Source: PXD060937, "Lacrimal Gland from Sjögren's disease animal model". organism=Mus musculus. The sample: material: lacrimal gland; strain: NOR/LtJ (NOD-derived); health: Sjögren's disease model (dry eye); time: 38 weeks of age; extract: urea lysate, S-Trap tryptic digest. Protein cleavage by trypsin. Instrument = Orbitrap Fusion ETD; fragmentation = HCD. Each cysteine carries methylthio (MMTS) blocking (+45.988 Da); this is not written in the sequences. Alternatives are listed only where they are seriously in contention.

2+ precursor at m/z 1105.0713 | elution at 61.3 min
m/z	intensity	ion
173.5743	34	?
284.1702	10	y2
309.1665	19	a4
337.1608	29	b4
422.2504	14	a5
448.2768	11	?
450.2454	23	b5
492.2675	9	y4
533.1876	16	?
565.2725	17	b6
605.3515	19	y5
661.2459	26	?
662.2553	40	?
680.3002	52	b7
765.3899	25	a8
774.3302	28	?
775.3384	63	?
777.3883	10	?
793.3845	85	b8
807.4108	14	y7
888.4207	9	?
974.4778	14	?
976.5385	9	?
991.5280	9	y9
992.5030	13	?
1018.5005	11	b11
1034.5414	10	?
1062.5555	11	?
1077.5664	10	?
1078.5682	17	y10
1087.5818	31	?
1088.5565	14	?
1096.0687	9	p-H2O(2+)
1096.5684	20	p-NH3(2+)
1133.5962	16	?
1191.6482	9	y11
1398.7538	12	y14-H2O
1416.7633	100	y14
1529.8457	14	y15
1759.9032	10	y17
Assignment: AAGHLDDLPGALSALSDLHAHK
Assignment confidence: very high, 99%
Modified residues: none
Elemental formula: C96H153N29O31
Intensity explained: 59%
Cleavages seen: 12 of 21
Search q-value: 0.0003
Observed mass: 2208.128 Da
Termini: one end was not made by the enzyme
Order not fixed by the main ion series: A1-H4, P9-A11, A14-L15, S16-D17, H19-A20, H21-K22